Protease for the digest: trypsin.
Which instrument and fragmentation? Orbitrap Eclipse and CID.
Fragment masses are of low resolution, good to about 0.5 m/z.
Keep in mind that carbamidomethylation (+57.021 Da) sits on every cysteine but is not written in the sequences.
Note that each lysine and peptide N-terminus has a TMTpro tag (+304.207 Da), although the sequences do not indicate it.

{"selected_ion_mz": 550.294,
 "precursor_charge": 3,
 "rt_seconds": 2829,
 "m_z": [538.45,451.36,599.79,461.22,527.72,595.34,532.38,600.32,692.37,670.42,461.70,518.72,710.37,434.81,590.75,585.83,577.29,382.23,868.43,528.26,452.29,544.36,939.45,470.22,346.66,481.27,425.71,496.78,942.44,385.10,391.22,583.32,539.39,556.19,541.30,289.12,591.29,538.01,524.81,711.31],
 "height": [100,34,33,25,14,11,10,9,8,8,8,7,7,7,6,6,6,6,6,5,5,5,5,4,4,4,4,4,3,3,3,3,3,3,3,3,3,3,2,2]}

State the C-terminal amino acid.
Lysine, i.e. K.

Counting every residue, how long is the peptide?
Its length is 10 residues.

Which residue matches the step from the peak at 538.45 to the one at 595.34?
Measured gap 56.89 versus residue mass 57.02: a match to glycine (G).

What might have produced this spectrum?
YDSPTADGSK (99%)

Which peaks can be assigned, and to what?
mz,ion
451.36,y1
538.45,y2
595.34,y3
710.37,y4
391.22,y5 2+
583.32,b2
670.42,b3
868.43,b5
434.81,b5 2+
939.45,b6
470.22,b6 2+
527.72,b7 2+
599.79,b9 2+
692.37,y4-H2O
425.71,b5-H2O 2+
461.22,b6-H2O 2+
518.72,b7-H2O 2+
452.29,y1 M+1
539.39,y2 M+1
711.31,y4 M+1

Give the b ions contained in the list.
b2, b3, b5, b6, b7 and b9.

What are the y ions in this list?
y1, y2, y3, y4 and y5.

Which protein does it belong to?
Neutral metalloproteinase (KY5_5585c, A0A291QGM5), residues 471 to 480.

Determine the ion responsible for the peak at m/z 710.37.
The ion y4 accounts for m/z 710.37: the last 4 residues (DGSK), charge 1+.